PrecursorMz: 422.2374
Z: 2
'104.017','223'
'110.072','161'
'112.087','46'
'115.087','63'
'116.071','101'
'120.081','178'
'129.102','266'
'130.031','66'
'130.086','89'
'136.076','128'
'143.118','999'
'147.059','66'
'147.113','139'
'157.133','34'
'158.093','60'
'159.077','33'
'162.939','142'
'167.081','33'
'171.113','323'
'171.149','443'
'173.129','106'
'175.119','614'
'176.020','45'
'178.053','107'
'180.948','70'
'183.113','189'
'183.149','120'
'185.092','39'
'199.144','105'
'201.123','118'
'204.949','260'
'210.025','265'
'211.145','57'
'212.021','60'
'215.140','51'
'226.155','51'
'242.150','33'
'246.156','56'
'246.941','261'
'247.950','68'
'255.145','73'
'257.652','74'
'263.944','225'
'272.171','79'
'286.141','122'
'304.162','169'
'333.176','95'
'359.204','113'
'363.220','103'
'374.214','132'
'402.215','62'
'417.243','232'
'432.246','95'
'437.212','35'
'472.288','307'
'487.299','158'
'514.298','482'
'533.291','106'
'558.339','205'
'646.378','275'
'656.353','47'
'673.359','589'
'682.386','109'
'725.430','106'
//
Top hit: GLDALQAR
Certainty: weak
Alternatives: IGDAIAQR [very weak]
Precursor neutral mass: 842.460 Da
Peaks accounted for (best match):
- 175.12: y1
- 246.16: y2
- 374.21: y3
- 487.30: y4
- 558.34: y5
- 673.36: y6
- 171.11: b2
- 286.14: b3
- 158.09: y1-NH3
- 143.12: a2
- 112.09: Imm-R-NH3

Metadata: Enzyme used for proteolysis: trypsin. The measurements were made on Orbitrap Fusion. Processing: isotope clusters collapsed and converted to charge 1; other peaks left as measured.